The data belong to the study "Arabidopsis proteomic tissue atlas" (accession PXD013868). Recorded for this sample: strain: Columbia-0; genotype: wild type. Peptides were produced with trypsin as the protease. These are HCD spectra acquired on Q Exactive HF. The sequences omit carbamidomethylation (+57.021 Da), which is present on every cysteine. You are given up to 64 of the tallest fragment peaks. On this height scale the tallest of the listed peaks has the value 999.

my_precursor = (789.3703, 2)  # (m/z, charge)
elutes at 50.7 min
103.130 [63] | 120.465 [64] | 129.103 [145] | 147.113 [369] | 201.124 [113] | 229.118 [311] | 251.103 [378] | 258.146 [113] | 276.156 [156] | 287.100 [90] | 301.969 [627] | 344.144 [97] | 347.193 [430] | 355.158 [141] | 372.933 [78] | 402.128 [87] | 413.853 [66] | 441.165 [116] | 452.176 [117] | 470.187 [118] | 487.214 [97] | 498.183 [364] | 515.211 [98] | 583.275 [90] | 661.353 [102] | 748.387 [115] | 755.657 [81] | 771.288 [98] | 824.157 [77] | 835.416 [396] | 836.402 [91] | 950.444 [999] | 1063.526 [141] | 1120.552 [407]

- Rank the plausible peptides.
  LDDNGLDSSNSLAEK
Estimated confidence: very high
Also possible: n/a

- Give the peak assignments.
  y9 at 950.444; y3 at 347.193; y11 at 1120.552; y8 at 835.416; y1 at 147.113; b5-NH3 at 498.183; b2 at 229.118; y2 at 276.156; y1-H2O at 129.103; y10 at 1063.526; b4-NH3 at 441.165; y7 at 748.387; y2-H2O at 258.146; a2 at 201.124; y6 at 661.353; b5 at 515.211; b3 at 344.144; a5 at 487.214; internal-DNG at 287.100; internal-DDNG at 402.128

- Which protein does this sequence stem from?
  Serine carboxypeptidase-like 51 (SCPL51, Q67Y83), residues 221 to 235 (not unique: other genes encoding it, 1).

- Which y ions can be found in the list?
  y1, y2, y3, y6, y7, y8, y9, y10 and y11.

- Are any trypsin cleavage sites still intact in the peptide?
  No, none.